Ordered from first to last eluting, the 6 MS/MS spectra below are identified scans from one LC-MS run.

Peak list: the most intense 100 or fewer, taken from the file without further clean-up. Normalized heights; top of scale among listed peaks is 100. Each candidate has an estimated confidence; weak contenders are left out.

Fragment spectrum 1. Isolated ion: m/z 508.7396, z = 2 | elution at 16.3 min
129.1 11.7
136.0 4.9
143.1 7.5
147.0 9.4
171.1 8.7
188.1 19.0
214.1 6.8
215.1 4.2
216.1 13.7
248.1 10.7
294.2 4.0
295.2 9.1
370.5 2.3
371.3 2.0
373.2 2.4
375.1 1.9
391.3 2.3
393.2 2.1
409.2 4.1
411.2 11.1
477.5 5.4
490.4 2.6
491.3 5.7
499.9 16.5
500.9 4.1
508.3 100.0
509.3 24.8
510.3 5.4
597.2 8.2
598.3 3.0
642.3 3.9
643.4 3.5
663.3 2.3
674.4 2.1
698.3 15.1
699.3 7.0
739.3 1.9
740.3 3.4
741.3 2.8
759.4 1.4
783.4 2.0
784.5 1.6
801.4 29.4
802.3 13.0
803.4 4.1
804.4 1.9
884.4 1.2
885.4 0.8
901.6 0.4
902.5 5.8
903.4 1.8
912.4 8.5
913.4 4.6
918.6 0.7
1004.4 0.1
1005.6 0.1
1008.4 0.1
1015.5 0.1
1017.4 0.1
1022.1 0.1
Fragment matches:
147.0 y1 +K
248.1 y2 +T
411.2 y3 +Y
597.2 y5 +SV
698.3 y6 +T
801.4 y7 +C
902.5 y8 +T
216.1 b2 +NT
129.1 y1-18
393.2 y3-18
783.4 y7-18
884.4 y8-18
188.1 a2
499.9 parent-18^2+
136.0 Imm-Y
598.3 y5 M+1
699.3 y6 M+1
802.3 y7 M+1
903.4 y8 M+1
Top candidate: NTCTSVYTK
Match probability: 90%
Lower-ranked matches: n/a
Source protein: DNA-dependent protein kinase catalytic subunit (PRKDC, P78527); Residues: 109-117; Species: Homo sapiens; Measured neutral mass: 1015.465 Da

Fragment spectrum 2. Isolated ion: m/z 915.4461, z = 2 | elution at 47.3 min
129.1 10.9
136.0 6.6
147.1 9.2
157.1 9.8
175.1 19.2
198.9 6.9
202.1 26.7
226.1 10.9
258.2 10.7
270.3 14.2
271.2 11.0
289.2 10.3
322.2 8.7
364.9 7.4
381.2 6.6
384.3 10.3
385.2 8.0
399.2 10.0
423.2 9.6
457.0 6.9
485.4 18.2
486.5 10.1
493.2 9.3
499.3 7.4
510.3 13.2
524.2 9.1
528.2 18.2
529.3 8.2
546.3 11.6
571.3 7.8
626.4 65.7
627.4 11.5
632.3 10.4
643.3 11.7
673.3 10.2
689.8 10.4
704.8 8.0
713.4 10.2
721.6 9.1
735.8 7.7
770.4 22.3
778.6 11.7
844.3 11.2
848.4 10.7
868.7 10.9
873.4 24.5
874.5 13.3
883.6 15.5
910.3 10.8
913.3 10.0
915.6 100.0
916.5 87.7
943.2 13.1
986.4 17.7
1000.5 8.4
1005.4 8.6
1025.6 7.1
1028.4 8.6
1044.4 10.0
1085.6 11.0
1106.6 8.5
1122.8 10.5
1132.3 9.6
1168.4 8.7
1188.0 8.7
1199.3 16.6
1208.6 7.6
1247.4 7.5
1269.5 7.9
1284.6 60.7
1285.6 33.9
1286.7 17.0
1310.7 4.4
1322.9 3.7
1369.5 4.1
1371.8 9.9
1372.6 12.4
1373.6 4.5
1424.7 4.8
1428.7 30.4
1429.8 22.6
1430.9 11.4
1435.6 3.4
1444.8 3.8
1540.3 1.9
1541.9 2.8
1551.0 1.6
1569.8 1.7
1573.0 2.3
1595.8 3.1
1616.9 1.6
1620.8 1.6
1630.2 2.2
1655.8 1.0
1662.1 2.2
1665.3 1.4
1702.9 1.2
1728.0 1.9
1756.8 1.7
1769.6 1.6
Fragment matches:
175.1 y1 +R
626.4 y6
770.4 y8 +GS
873.4 y9 +C
986.4 y10 +L
1284.6 y13 +PSN
1371.8 y14 +S
1428.7 y15 +G
1541.9 y16 +L
202.1 b2 +NS
289.2 b3 +S
546.3 b6 +LGS
643.3 b7 +P
844.3 b9 +SN
1655.8 b18
157.1 y1-18
384.3 b4-18
528.2 b6-18
713.4 y7 or b8-17
627.4 y6 M+1
874.5 y9 M+1
1285.6 y13 M+1
1429.8 y15 M+1
Top candidate: NSSLGSPSNLCGSPPGSIR
Match probability: 90%
Lower-ranked matches: n/a
Source protein: RING finger protein unkempt homolog (UNK, Q9C0B0); Residues: 373-391; Species: Homo sapiens; Measured neutral mass: 1828.878 Da

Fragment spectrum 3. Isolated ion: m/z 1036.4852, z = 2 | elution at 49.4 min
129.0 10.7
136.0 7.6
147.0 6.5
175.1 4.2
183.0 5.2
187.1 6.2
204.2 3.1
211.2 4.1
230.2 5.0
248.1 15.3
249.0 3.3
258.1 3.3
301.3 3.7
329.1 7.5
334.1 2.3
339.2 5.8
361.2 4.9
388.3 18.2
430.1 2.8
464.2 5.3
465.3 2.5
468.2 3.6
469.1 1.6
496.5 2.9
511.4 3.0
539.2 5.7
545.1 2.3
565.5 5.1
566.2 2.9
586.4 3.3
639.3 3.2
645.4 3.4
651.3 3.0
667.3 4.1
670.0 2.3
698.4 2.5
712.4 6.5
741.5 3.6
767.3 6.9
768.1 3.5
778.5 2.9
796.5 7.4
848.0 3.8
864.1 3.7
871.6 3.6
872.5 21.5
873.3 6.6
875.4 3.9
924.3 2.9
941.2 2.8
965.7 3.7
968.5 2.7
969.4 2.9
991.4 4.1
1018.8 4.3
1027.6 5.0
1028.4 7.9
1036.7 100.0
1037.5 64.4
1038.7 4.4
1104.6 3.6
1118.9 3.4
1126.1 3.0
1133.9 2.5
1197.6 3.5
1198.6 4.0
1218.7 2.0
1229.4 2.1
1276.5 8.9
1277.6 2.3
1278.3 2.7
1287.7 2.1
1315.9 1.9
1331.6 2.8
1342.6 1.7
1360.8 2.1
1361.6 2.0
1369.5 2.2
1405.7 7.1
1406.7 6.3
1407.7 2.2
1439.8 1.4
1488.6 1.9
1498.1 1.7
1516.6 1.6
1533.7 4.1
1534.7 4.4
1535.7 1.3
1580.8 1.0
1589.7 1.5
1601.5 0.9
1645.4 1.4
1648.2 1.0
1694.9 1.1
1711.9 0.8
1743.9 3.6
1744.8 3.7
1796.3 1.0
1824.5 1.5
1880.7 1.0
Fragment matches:
147.0 y1 +K
248.1 y2 +T
361.2 y3 +I
464.2 y4 +C
565.5 y5 +T
712.4 y6 +F
875.4 y7 +Y
1104.6 y9 +ND
1276.5 y11 +GD
1405.7 y12 +E
1533.7 y13 +K
767.3 y13^2+
1743.9 y15 +PI
872.5 y15^2+
965.7 y17^2+ +GE
329.1 b4
539.2 b6 +PI
667.3 b7 +K
796.5 b8 +E
968.5 b10 +GD
1197.6 b12 +ND
1711.9 b16
129.0 y1-18
230.2 y2-18
1516.6 y13-17
778.5 b8-18
1342.6 b13-18
1694.9 b16-17
639.3 a7
1580.8 a15
1027.6 parent-18^2+
1028.4 parent-17^2+
136.0 Imm-Y
1277.6 y11 M+1
1406.7 y12 M+1
1534.7 y13 M+1
1744.8 y15 M+1
Top candidate: AAGEPIKEGDNDYFTCITK
Match probability: 90%
Lower-ranked matches: n/a
Source protein: DnaJ homolog subfamily C member 2 (DNAJC2, Q99543); Residues: 125-143; Species: Homo sapiens; Measured neutral mass: 2070.956 Da

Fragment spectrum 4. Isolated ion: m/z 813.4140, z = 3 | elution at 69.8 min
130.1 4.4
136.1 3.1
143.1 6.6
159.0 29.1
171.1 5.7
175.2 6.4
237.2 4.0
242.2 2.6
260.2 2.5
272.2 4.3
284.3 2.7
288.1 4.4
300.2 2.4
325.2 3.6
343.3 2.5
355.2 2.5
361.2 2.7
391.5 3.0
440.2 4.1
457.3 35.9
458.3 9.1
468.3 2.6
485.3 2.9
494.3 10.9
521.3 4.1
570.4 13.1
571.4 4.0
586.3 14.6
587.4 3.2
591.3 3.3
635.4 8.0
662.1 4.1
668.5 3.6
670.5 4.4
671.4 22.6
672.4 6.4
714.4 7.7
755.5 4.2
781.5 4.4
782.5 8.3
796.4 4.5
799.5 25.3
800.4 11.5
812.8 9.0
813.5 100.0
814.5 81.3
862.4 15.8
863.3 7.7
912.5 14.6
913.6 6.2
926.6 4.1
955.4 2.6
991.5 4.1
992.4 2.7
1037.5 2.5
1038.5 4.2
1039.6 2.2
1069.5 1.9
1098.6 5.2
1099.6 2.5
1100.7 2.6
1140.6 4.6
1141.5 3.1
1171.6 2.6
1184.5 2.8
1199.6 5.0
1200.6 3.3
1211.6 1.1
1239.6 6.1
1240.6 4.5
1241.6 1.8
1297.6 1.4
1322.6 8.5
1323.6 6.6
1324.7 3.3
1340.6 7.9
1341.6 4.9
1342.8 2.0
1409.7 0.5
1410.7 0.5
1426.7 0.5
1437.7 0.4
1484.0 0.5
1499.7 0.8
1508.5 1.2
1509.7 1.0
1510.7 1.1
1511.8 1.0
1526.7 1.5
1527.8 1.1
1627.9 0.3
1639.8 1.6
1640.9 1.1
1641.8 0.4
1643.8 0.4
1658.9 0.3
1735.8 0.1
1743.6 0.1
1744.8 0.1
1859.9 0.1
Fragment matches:
175.2 y1 +R
457.3 y4 +PQG
570.4 y5 +L
671.4 y6 +T
799.5 y7 +Q
912.5 y8 +L
1098.6 y9 +W
1199.6 y10 +T
1643.8 y15
171.1 b2 +AV
272.2 b3 +T
1037.5 b11
1140.6 b12 +C
1239.6 b13 +V
1340.6 b14 +T
1526.7 b15 +W
1639.8 b16 +L
991.5 b19^2+ +QTL
343.3 y3-17
440.2 y4-17
781.5 y7-18
782.5 y7-17
355.2 b4-18
468.3 b5-18
143.1 a2
159.0 Imm-W
458.3 y4 M+1
571.4 y5 M+1
672.4 y6 M+1
800.4 y7 M+1
913.6 y8 M+1
1099.6 y9 M+1
1141.5 b12 M+1
1200.6 y10 M+1
1240.6 b13 M+1
1341.6 b14 M+1
1527.8 b15 M+1
1640.9 b16 M+1
Top candidate: AVTTLDGHGGQCVTWLQTLPQGR
Match probability: 90%
Lower-ranked matches: n/a
Source protein: Guanine nucleotide-binding protein subunit beta-like protein 1 (GNB1L, Q9BYB4); Residues: 59-81; Species: Homo sapiens; Measured neutral mass: 2437.220 Da

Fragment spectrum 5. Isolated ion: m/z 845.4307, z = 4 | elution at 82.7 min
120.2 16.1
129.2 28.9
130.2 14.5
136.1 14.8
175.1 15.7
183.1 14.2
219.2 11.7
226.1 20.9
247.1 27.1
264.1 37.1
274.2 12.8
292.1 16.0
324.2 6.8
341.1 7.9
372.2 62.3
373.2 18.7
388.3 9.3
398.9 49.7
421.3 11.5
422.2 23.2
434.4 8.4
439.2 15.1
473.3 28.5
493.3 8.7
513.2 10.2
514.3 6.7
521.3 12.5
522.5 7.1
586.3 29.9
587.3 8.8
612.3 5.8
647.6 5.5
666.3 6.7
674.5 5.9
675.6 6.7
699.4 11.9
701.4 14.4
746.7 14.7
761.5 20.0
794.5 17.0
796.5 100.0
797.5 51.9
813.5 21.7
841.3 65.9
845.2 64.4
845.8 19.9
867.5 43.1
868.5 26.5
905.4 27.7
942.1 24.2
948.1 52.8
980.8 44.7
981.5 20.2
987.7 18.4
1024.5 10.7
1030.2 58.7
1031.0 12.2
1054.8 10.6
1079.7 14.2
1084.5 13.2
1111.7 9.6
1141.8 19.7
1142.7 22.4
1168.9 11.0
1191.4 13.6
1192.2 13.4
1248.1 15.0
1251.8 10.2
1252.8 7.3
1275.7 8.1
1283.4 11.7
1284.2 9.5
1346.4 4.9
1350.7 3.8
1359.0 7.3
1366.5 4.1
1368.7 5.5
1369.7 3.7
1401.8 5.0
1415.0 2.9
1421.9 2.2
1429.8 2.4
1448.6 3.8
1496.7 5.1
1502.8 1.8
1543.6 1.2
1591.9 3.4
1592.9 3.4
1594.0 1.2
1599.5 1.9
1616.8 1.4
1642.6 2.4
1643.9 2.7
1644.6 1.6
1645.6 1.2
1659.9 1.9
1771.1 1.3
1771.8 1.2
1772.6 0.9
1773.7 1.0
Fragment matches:
372.2 y3 +PQK
473.3 y4 +T
586.3 y5 +I
699.4 y6 +L
796.5 y7 +P
398.9 y7^2+
867.5 y8 +A
434.4 y8^2+
1079.7 y10 +VI
1251.8 y12 +GD
1591.9 y15 +PQD
746.7 y20^3+
905.4 y24^3+
948.1 y25^3+ +Q
1030.2 y27^3+ +FV
292.1 b2 +QY
439.2 b3 +F
666.3 b5 +VQ
274.2 b2-18
422.2 b3-17
521.3 b4-17
1283.4 b22-18^2+
264.1 a2
129.2 y1-18 or y2-18^2+
980.8 y9 or y26^3+
841.3 parent-18^4+
120.2 Imm-F
136.1 Imm-Y
373.2 y3 M+1
587.3 y5 M+1
797.5 y7 M+1
868.5 y8 M+1
1252.8 y12 M+1
1592.9 y15 M+1
Top candidate: QYFVQWCADRNFTKPQDGDVIAPLITPQK
Match probability: 90%
Lower-ranked matches: n/a
Source protein: Deoxynucleoside triphosphate triphosphohydrolase SAMHD1 (SAMHD1, Q9Y3Z3); Residues: 567-595; Species: Homo sapiens; Measured neutral mass: 3377.694 Da

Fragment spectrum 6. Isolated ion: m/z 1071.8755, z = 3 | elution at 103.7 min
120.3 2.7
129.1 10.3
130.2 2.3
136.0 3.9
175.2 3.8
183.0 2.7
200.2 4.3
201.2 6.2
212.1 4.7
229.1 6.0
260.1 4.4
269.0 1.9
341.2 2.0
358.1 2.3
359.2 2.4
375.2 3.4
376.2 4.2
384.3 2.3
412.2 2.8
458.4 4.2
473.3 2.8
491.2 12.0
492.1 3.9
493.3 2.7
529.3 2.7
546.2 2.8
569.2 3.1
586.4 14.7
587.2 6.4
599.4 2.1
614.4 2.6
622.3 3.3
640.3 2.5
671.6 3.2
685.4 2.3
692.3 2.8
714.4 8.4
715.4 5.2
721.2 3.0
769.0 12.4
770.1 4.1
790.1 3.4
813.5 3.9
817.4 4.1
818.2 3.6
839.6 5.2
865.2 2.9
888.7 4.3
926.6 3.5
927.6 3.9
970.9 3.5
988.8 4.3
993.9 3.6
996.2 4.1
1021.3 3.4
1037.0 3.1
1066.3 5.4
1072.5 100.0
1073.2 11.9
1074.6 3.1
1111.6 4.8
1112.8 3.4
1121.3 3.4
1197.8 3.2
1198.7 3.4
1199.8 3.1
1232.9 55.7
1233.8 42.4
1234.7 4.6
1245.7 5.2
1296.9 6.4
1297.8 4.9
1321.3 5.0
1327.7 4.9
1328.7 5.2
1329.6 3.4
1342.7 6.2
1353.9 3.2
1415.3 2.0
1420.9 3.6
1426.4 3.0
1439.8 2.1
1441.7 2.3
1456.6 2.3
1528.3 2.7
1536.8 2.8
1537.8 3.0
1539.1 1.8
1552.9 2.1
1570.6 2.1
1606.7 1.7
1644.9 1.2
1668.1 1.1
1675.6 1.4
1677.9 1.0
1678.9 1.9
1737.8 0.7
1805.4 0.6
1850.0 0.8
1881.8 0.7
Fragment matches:
175.2 y1 +R
1245.7 y11
1342.7 y12 +P
1439.8 y13 +P
1536.8 y14 +P
769.0 y14^2+
988.8 y18^2+
1232.9 y22^2+
1296.9 y23^2+ +K
229.1 b2 +DL
376.2 b3 +F
491.2 b4 +D
622.3 b5 +M
1677.9 b14
839.6 b14^2+
599.4 y5-17
212.1 b2-17
473.3 b4-18
201.2 a2
1066.3 parent-18^3+
120.3 Imm-F
492.1 b4 M+1
1537.8 y14 M+1
Top candidate: DLFDMKPFEDALRVPPPPQSVSMAEQLR
Match probability: 90%
Lower-ranked matches: n/a
Monoisotopic mass: 3212.5998 Da; Source protein: SHC-transforming protein 1 (SHC1, P29353); Residues: 457-484; Species: Homo sapiens; Measured neutral mass: 3212.605 Da

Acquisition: Sample species: Homo sapiens. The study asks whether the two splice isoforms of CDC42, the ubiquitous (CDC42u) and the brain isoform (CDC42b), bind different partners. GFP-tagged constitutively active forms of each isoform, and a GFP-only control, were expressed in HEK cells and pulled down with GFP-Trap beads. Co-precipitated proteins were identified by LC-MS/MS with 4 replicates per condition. Conditions of this sample: strain: HEK; material: cell lysate; extract: GFP-Trap immunoprecipitation, on-bead trypsin/LysC digest; time: 2 days after transfection. The proteins were cleaved with trypsin. Fragmentation: HCD; instrument: Orbitrap Fusion. Low-resolution MS/MS; allow 0.5 m/z on fragment masses.